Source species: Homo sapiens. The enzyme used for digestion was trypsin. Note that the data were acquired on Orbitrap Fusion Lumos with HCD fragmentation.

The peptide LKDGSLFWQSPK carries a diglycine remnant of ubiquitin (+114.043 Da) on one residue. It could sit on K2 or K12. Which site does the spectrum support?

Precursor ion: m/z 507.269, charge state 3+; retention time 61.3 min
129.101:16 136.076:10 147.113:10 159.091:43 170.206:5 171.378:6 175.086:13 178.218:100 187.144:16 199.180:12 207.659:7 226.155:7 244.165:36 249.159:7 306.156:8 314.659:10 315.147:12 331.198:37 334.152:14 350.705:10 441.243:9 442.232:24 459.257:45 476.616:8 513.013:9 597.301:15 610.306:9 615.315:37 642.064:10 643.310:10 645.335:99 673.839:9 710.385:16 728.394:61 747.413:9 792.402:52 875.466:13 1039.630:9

Supporting ion data: y5+ at 645.335, b6+ at 728.394 and y6+ at 792.402. Fit: K2, not K12. The modified site is K2, giving LK(+114.04)DGSLFWQSPK.

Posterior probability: 99%
Assigned peaks: 147.113 (y1+), 244.165 (y2+), 331.198 (y3+), 459.257 (y4+), 645.335 (y5+), 792.402 (y6+), 615.315 (b5+), 728.394 (b6+), 875.466 (b7+), 129.101 (y1-H2O+), 226.155 (y2-H2O+), 441.243 (y4-H2O+), 442.232 (y4-NH3+), 314.659 (y5-NH3++), 597.301 (b5-H2O+), 710.385 (b6-H2O+), 315.147 (int. WQ), 334.152 (int. FW), 159.091 (imm W)